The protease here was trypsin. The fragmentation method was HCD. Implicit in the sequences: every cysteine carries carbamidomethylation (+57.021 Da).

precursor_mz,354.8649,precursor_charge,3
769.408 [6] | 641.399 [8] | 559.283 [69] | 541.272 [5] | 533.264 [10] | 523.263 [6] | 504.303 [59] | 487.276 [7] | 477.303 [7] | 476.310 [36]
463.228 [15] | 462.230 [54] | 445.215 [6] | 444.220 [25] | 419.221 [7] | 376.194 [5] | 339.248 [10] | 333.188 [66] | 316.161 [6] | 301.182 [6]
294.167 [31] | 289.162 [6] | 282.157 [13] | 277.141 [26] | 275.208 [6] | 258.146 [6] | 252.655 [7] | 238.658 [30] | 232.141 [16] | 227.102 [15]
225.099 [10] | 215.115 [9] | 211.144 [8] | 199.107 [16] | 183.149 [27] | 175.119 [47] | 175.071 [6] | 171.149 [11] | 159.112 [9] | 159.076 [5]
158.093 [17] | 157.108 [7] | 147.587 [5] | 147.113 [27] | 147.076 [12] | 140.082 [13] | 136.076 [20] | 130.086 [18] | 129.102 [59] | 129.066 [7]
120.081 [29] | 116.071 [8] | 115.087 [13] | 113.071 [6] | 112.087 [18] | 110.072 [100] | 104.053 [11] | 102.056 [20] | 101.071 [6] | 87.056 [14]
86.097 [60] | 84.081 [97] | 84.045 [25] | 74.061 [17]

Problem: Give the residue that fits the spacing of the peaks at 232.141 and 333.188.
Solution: A gap of 101.047 fits threonine (T), residue mass 101.048.

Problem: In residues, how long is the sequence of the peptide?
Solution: 9 amino acid residues.

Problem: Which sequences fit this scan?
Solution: HRPLPETGR (near certain, 99%)

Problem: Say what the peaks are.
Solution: y1+ at 175.12; y2+ at 232.14; y3+ at 333.19; y4+ at 462.23; y5+ at 559.28; b2+ at 294.17; b2++ at 147.59; b4+ at 504.30; b4++ at 252.66; b5++ at 301.18; y1-H2O+ at 157.11; y1-NH3+ at 158.09; y2-NH3+ at 215.12; y3-NH3+ at 316.16; y4-H2O+ at 444.22; y5-H2O+ at 541.27; b2-NH3+ at 277.14; b4-NH3+ at 487.28; a4+ at 476.31; int. TG at 159.08; int. PL-CO at 183.15; int. PE-CO at 199.11; int. PL at 211.14; int. PE at 227.10; T immonium at 74.06; E-H2O immonium at 84.05; L/I immonium at 86.10; E immonium at 102.06; H immonium at 110.07; R-NH3 immonium at 112.09

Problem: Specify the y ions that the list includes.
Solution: y1, y2, y3, y4 and y5.